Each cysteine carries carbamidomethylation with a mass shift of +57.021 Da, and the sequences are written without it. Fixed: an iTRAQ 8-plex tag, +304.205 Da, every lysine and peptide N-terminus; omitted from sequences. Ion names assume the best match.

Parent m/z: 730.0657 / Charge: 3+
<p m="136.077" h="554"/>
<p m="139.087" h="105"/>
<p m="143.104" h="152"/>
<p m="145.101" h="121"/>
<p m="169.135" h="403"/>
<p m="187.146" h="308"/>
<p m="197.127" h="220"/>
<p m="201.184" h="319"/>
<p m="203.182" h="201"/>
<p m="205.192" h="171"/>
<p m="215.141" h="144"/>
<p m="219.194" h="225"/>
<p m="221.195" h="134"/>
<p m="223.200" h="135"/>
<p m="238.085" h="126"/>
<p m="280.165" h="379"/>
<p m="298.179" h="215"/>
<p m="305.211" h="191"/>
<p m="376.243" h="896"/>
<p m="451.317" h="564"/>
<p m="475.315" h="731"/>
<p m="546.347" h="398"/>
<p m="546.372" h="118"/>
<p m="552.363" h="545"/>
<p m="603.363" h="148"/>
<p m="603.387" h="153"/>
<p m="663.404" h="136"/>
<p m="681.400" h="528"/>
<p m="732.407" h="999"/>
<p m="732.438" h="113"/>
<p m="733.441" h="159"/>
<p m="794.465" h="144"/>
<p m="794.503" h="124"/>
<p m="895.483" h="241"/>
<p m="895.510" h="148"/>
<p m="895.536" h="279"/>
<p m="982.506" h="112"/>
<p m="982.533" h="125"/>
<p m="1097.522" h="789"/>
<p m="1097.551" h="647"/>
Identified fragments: 451.317 [y1] | 552.363 [y2] | 681.400 [y3] | 794.503 [y4] | 895.536 [y5] | 376.243 [b1] | 475.315 [b2] | 546.347 [b3] | 603.387 [b4] | 732.407 [b5] | 895.483 [b6] | 982.506 [b7] | 1097.551 [b8] | 663.404 [y3-H2O] | 169.135 [internal PV-CO] | 197.127 [internal PV] | 136.077 [imm Y] | 305.211 [whole tag]
Peptide matches:
* AVAGEYSDPVTLETK - 99%
Mods: only the fixed ones | Monoisotopic mass: 2187.1884 Da | Mass error: -6.0 ppm | Share of listed intensity explained: 63% | Bonds covered: 13 of 14 | Species: Felis catus | Precursor neutral mass: 2187.175 Da

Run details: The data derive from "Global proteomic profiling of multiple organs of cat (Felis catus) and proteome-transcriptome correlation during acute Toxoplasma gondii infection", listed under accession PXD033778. Sample species: Felis catus. Conditions of this sample: time: 7 days post-infection. The protease here was trypsin. Spectra were acquired on TripleTOF 5600.